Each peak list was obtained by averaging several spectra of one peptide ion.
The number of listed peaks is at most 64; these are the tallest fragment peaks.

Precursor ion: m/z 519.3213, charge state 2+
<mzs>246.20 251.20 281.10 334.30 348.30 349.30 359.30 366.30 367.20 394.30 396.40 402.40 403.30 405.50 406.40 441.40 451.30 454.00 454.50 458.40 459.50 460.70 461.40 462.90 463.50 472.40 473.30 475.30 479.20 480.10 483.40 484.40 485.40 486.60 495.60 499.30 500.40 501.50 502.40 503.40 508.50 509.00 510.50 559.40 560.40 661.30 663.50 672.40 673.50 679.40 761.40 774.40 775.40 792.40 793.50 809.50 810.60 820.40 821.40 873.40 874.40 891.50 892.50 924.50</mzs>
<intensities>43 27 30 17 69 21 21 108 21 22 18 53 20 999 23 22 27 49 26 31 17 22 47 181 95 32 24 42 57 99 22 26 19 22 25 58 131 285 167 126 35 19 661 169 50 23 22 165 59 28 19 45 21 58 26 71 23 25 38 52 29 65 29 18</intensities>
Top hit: IDHLSLIVK (high)
Modified residues: none; Intensity explained: 62%; Cleavages seen: 8 of 8; Source protein: Protein FAM81A (Fam81a, D4A7T8); Order taken from the database: none
Fragment assignments: 405.50 y7 2+ | 510.50 prec-H2O 2+ | 462.90 y8 2+ | 559.40 y5 | 672.40 y6 | 366.30 b3 | 809.50 y7 | 891.50 b8 | 673.50 y6 iso1 | 792.40 b7 | 479.20 b4 | 873.40 b8-H2O | 560.40 y5 iso1 | 774.40 b7-H2O | 246.20 y2 | 472.40 y4 | 892.50 b8 iso1 | 874.40 b8-H2O iso1 | 679.40 b6 | 793.50 b7 iso1 | 810.60 y7 iso1 | 661.30 b6-H2O | 359.30 y3 | 367.20 b3 iso1 | 775.40 b7-H2O iso1

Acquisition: Biological source: Rattus norvegicus. Fragmentation mode: CID. The fragment scans are low resolution (about ±0.5 m/z).